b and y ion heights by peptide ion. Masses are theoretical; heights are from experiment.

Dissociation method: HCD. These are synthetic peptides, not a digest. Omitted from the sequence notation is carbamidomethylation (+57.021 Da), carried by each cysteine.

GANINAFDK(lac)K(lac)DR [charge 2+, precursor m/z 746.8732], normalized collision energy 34
129.0659 : 32 b2 / 175.1190 : 100 y1 / 243.1088 : 78 b3 / 356.1928 : 21 b4 / 690.3781 : 23 y4 / 805.4050 : 41 y5 / 952.4734 : 36 y6 / 1023.5106 : 19 y7 / 1137.5535 : 28 y8

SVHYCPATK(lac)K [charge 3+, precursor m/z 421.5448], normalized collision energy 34
147.1128 : 22 y1 / 187.1077 : 9 b2 / 308.6869 : 19 y5^2 / 324.1666 : 100 b3 / 347.2289 : 62 y2 / 448.2766 : 87 y3 / 458.7027 : 15 b8^2 / 487.2299 : 34 b4 / 519.3137 : 45 y4 / 616.3665 : 39 y5

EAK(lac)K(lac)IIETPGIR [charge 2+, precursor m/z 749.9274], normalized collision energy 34
175.1190 : 28 y1 / 201.0870 : 3 b2 / 288.2030 : 3 y2 / 345.2245 : 2 y3 / 401.2031 : 32 b3 / 442.2773 : 37 y4 / 543.3250 : 42 y5 / 601.3192 : 10 b4 / 649.8876 : 3 y10^2 / 672.3675 : 44 y6
714.4033 : 5 b5 / 785.4516 : 100 y7 / 898.5356 : 100 y8 / 1098.6517 : 55 y9 / 1298.7678 : 4 y10

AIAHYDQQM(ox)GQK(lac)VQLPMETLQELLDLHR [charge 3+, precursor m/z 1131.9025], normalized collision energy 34
175.1190 : 14 y1 / 185.1284 : 3 b2 / 425.2619 : 7 y3 / 730.3354 : 8 b12^2 / 766.4570 : 4 y6 / 799.3734 : 4 b7 / 895.4996 : 5 y7 / 918.4879 : 3 y15^2 / 927.4319 : 8 b8 / 1023.5582 : 7 y8
1131.4888 : 100 b10 / 1136.6422 : 5 y9 / 1237.6899 : 5 y10 / 1259.5474 : 7 b11 / 1314.6252 : 3 b22^2 / 1594.8258 : 24 y13 / 1707.9098 : 5 y14

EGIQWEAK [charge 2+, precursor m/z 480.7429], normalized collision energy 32
147.1128 : 56 y1 / 187.0713 : 41 b2 / 218.1499 : 95 y2 / 300.1554 : 5 b3 / 347.1925 : 26 y3 / 533.2719 : 100 y4 / 661.3304 : 55 y5 / 743.3359 : 3 b6 / 774.4145 : 13 y6 / 831.4359 : 12 y7

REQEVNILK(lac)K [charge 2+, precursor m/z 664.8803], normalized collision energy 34
147.1128 : 30 y1 / 286.1510 : 3 b2 / 321.6639 : 4 b5^2 / 347.2289 : 79 y2 / 378.6854 : 11 b6^2 / 414.2096 : 1 b3 / 435.2274 : 8 b7^2 / 460.3130 : 18 y3 / 543.2521 : 15 b4 / 573.3970 : 3 y4
642.3206 : 10 b5 / 687.4399 : 2 y5 / 756.3635 : 61 b6 / 786.5084 : 2 y6 / 869.4476 : 64 b7 / 982.5316 : 100 b8 / 1043.6095 : 1 y8 / 1172.6521 : 2 y9 / 1182.6477 : 36 b9